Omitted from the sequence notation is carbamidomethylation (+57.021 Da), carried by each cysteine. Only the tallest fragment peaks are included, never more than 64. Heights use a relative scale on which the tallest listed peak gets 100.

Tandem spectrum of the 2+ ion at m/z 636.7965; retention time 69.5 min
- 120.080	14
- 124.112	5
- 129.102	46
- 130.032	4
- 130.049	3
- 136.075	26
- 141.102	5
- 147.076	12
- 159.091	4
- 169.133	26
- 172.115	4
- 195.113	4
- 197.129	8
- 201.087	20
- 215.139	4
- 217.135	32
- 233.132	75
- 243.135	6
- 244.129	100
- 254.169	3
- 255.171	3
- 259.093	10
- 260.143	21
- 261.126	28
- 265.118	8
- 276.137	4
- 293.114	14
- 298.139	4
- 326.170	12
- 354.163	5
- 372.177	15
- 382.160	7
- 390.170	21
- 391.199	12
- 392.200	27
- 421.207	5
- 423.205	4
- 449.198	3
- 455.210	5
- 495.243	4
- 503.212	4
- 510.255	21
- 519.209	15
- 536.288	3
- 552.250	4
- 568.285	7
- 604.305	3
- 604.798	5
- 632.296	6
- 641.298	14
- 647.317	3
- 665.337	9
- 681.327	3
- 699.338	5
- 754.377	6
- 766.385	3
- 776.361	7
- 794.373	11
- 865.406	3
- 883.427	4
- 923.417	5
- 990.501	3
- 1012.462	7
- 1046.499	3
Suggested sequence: M[+15.9949]LEEIMKYEA, 99%
Elemental formula: C55H89N11O19S2 | Precursor error: +0.5 ppm | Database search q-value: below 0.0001 | Protein match: Fibrinogen gamma chain (FGG, P02679) | Position in protein: 115-124 | Organism: Homo sapiens | Cleavage: one end was not made by the enzyme
Annotated peaks:
a2 233.132
b2 261.126
imm Y 136.075
b3 390.170
y4 510.255
y2-H2O 201.087
internal-LEE 372.177
b4 519.209
y5 641.298
b3-CH4SO 326.170
b2-CH4SO 197.129
y8 1012.462
y3 382.160
b5 632.296
y6 754.377
internal-LEE-H2O 354.163
b6-CH4SO 699.338
b4-CH4SO 455.210
precursor-CH4SO++ 604.798
internal-KYE 421.207
y7 883.427
internal-MKY 423.205
internal-MKYE 552.250
internal-IMKY 536.288
y7-H2O 865.406
b8-CH4SO 990.501

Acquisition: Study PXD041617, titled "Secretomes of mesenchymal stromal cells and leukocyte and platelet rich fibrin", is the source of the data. This one is from Homo sapiens. The study compares the secreted proteome of human bone marrow mesenchymal stromal cells with that of leukocyte- and platelet-rich fibrin, an established growth-factor therapy, in the context of wound healing and regeneration. Conditioned media from three donors per group were analysed by label-free quantitative proteomics, with an additional pooled sample per group. Sample details: material: L-PRF conditioned medium; extract: conditioned medium, 3 kDa ultrafiltration. Peptides were produced with trypsin as the protease. Fragmentation was carried out by HCD, with LTQ Orbitrap Elite as the instrument.